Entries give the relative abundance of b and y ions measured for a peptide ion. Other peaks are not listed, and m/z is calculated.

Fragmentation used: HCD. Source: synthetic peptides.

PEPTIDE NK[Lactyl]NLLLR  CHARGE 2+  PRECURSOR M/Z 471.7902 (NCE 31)
m/z 175.119, Int. 38 <y1>
m/z 288.203, Int. 27 <y2>
m/z 315.166, Int. 36 <b2>
m/z 401.287, Int. 21 <y3>
m/z 414.769, Int. 7 <y6^2+>
m/z 429.209, Int. 6 <b3>
m/z 514.371, Int. 24 <y4>
m/z 542.293, Int. 5 <b4>
m/z 628.414, Int. 100 <y5>
m/z 655.377, Int. 1 <b5>
m/z 828.530, Int. 8 <y6>

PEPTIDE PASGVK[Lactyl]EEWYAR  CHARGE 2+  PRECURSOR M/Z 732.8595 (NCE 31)
m/z 169.097, Int. 100 <b2>
m/z 175.119, Int. 38 <y1>
m/z 246.156, Int. 25 <y2>
m/z 256.129, Int. 38 <b3>
m/z 313.151, Int. 42 <b4>
m/z 371.193, Int. 1 <b7^2+>
m/z 409.219, Int. 22 <y3>
m/z 412.219, Int. 24 <b5>
m/z 427.196, Int. 18 <y6^2+>
m/z 527.254, Int. 10 <y7^2+>
m/z 576.788, Int. 5 <y8^2+>
m/z 595.299, Int. 31 <y4>
m/z 605.299, Int. 1 <y9^2+>
m/z 612.335, Int. 23 <b6>
m/z 648.815, Int. 5 <y10^2+>
m/z 724.341, Int. 57 <y5>
m/z 741.378, Int. 6 <b7>
m/z 853.384, Int. 57 <y6>
m/z 870.420, Int. 5 <b8>
m/z 1053.500, Int. 87 <y7>
m/z 1056.500, Int. 2 <b9>
m/z 1152.568, Int. 16 <y8>
m/z 1209.590, Int. 41 <y9>
m/z 1290.600, Int. 1 <b11>
m/z 1296.622, Int. 74 <y10>
m/z 1367.659, Int. 32 <y11>

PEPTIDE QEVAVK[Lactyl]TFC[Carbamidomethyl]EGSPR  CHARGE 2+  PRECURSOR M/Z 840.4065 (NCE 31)
m/z 175.119, Int. 100 <y1>
m/z 258.108, Int. 50 <b2>
m/z 272.172, Int. 40 <y2>
m/z 357.177, Int. 36 <b3>
m/z 359.204, Int. 32 <y3>
m/z 416.225, Int. 20 <y4>
m/z 428.214, Int. 6 <b4>
m/z 488.261, Int. 6 <b8^2+>
m/z 527.282, Int. 30 <b5>
m/z 545.268, Int. 5 <y5>
m/z 626.803, Int. 12 <y10^2+>
m/z 704.824, Int. 9 <b12^2+>
m/z 705.298, Int. 2 <y6>
m/z 1321.609, Int. 28 <b11>
m/z 1408.641, Int. 5 <b12>

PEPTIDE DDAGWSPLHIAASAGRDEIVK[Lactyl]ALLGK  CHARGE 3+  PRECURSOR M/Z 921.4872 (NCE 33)
m/z 147.113, Int. 44 <y1>
m/z 204.134, Int. 100 <y2>
m/z 231.061, Int. 51 <b2>
m/z 302.098, Int. 26 <b3>
m/z 317.218, Int. 51 <y3>
m/z 359.120, Int. 50 <b4>
m/z 430.302, Int. 27 <y4>
m/z 501.340, Int. 25 <y5>
m/z 545.199, Int. 16 <b5>
m/z 632.231, Int. 21 <b6>
m/z 701.456, Int. 12 <y6>
m/z 800.524, Int. 9 <y7>
m/z 835.975, Int. 21 <y16^2+>
m/z 892.517, Int. 23 <y17^2+>
m/z 925.427, Int. 10 <b18^2+>
m/z 961.047, Int. 17 <y18^2+>
m/z 979.427, Int. 17 <b9>
m/z 981.969, Int. 12 <b19^2+>
m/z 1031.503, Int. 20 <b20^2+>
m/z 1066.115, Int. 21 <y20^2+>
m/z 1109.631, Int. 24 <y21^2+>
m/z 1131.561, Int. 10 <b21^2+>
m/z 1167.080, Int. 15 <b22^2+>

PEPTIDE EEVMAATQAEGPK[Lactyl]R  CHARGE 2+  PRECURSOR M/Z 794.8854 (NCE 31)
m/z 175.119, Int. 36 <y1>
m/z 259.092, Int. 100 <b2>
m/z 358.161, Int. 55 <b3>
m/z 429.227, Int. 5 <y7^2+>
m/z 472.288, Int. 22 <y3>
m/z 489.201, Int. 15 <b4>
m/z 529.309, Int. 76 <y4>
m/z 550.788, Int. 2 <y10^2+>
m/z 560.238, Int. 20 <b5>
m/z 631.276, Int. 27 <b6>
m/z 658.352, Int. 23 <y5>
m/z 729.389, Int. 55 <y6>
m/z 732.323, Int. 7 <b7>
m/z 857.448, Int. 68 <y7>
m/z 860.382, Int. 2 <b8>
m/z 931.419, Int. 5 <b9>
m/z 958.495, Int. 89 <y8>
m/z 1029.532, Int. 93 <y9>
m/z 1100.569, Int. 73 <y10>
m/z 1231.610, Int. 48 <y11>
m/z 1330.678, Int. 8 <y12>

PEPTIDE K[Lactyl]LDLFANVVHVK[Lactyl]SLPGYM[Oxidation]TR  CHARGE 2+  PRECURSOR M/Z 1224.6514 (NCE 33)
m/z 175.119, Int. 21 <y1>
m/z 314.207, Int. 32 <b2>
m/z 429.234, Int. 100 <b3>
m/z 542.318, Int. 25 <b4>
m/z 740.340, Int. 84 <y6>
m/z 760.424, Int. 17 <b6>
m/z 853.424, Int. 12 <y7>
m/z 940.456, Int. 27 <y8>
m/z 973.535, Int. 39 <b8>
m/z 1010.538, Int. 13 <y17^2+>
m/z 1140.572, Int. 46 <y9>
m/z 1209.663, Int. 39 <b10>
m/z 1239.640, Int. 29 <y10>
m/z 1308.731, Int. 38 <b11>
m/z 1376.699, Int. 49 <y11>
m/z 1475.767, Int. 30 <y12>
m/z 1508.847, Int. 26 <b12>
m/z 1595.879, Int. 12 <b13>
m/z 1708.963, Int. 12 <b14>
m/z 1759.916, Int. 11 <y15>

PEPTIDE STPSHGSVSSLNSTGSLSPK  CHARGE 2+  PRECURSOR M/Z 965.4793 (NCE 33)
m/z 147.113, Int. 20 <y1>
m/z 189.087, Int. 7 <b2>
m/z 244.166, Int. 97 <y2>
m/z 331.198, Int. 51 <y3>
m/z 444.282, Int. 7 <y4>
m/z 510.231, Int. 10 <b5>
m/z 531.314, Int. 7 <y5>
m/z 567.252, Int. 6 <b6>
m/z 588.335, Int. 17 <y6>
m/z 654.284, Int. 10 <b7>
m/z 689.383, Int. 13 <y7>
m/z 753.353, Int. 10 <b8>
m/z 776.415, Int. 10 <y8>
m/z 779.397, Int. 76 <y16^2+>
m/z 822.913, Int. 14 <y17^2+>
m/z 871.439, Int. 100 <y18^2+>
m/z 890.458, Int. 29 <y9>
m/z 1003.542, Int. 14 <y10>
m/z 1040.501, Int. 8 <b11>
m/z 1090.574, Int. 29 <y11>
m/z 1154.544, Int. 10 <b12>
m/z 1177.606, Int. 56 <y12>
m/z 1276.674, Int. 27 <y13>
m/z 1363.706, Int. 28 <y14>
m/z 1420.728, Int. 97 <y15>
m/z 1557.787, Int. 8 <y16>
m/z 1599.761, Int. 9 <b17>
m/z 1644.819, Int. 11 <y17>
m/z 1686.793, Int. 8 <b18>